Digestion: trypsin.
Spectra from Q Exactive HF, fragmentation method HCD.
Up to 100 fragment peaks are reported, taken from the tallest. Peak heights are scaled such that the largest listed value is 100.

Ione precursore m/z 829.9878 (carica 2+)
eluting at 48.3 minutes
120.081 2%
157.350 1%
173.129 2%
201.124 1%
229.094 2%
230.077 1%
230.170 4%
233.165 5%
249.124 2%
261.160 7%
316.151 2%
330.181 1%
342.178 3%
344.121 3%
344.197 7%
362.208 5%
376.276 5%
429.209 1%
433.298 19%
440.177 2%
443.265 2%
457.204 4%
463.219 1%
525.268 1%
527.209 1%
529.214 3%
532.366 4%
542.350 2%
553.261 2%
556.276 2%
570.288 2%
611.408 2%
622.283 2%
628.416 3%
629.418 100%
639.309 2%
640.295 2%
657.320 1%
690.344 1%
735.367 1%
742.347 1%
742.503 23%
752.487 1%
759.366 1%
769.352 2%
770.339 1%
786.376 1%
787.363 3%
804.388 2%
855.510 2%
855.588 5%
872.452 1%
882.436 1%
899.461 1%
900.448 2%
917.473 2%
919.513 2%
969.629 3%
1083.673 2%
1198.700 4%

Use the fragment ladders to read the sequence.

In neutral form, the 2+ precursor at m/z 829.9878 has a mass of 1657.961 Da.

y series read C-terminus first; origin at water plus a proton (19.018):
y1 376.276: +357.258 = K(+229.16)
y2 433.298: +57.022 = G
y3 532.366: +99.068 = V
y4 629.418: +97.052 = P
y5 742.503: +113.085 = L/I
y6 855.588: +113.085 = L/I
y7 969.629: +114.041 = N
y8 1083.673: +114.044 = N
y9 1198.700: +115.027 = D
Subtracting the last y ion from MH+: 460.27 = residues left unassigned

b series, read from the N-terminus, starting from a proton (1.007):
b2 261.160: +260.153 = possibly F + L/I
b3 362.208: +101.048 = T
b(n) 690.344: +328.136 = residues left unassigned
b(n) 804.388: +114.044 = N
b(n) 917.473: +113.085 = L/I

Between the cleavages of b 362.208 and y 1198.700, by the precursor mass: 99.07 = V

These steps get as far as [gap 260.153]TVDNNLLPVGK(+229.16), leaving the gaps open. Each L may be isoleucine.

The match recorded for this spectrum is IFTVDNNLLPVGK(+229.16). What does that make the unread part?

The gap of 260.153 is IF, calculated 260.152.
Total: 1657.961 Da calculated, 1657.961 Da from the precursor.

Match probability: 0.99
What each peak is:
- 120.081: imm F
- 173.129: int TV-CO
- 201.124: int TV
- 229.094: int NN
- 230.077: int DN
- 230.170: tag ion
- 233.165: a2
- 249.124: int FT
- 261.160: b2
- 316.151: int TVD
- 342.178: int NNL
- 344.121: int DNN
- 344.197: b3-H2O
- 362.208: b3
- 376.276: y1
- 433.298: y2
- 443.265: b4-H2O
- 457.204: int DNNL
- 463.219: int FTVD
- 532.366: y3
- 611.408: y4-H2O
- 629.418: y4
- 690.344: b6
- 742.503: y5
- 786.376: b7-H2O
- 787.363: b7-NH3
- 804.388: b7
- 855.588: y6
- 899.461: b8-H2O
- 900.448: b8-NH3
- 917.473: b8
- 969.629: y7
- 1083.673: y8
- 1198.700: y9